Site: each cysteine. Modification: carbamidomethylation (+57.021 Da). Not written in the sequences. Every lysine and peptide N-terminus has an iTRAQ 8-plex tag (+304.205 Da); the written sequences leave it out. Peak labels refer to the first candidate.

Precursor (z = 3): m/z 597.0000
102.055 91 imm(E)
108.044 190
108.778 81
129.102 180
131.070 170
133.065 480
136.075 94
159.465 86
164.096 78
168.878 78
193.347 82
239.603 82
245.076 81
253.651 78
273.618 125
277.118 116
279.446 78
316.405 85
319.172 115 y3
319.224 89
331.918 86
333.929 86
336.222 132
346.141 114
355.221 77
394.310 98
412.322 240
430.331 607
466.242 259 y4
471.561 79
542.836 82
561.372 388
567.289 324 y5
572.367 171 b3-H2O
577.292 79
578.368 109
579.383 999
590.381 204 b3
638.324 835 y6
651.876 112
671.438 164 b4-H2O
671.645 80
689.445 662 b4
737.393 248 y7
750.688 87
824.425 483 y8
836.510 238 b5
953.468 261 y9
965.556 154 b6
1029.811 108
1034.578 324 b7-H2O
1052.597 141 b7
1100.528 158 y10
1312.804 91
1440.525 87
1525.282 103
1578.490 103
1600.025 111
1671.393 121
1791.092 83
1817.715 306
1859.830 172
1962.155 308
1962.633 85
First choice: ALTVFESVATFGSR
Posterior probability: 99%
Next best: none found
Molecular formula: C74[13C]7H129N20[15N]O24; Mass error: +3.2 ppm

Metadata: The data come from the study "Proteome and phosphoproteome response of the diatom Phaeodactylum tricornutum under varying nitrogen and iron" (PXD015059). The material is from Phaeodactylum tricornutum. Recorded for this sample: material: cells; fraction: fraction 2. The instrument in this experiment was LTQ Orbitrap Velos.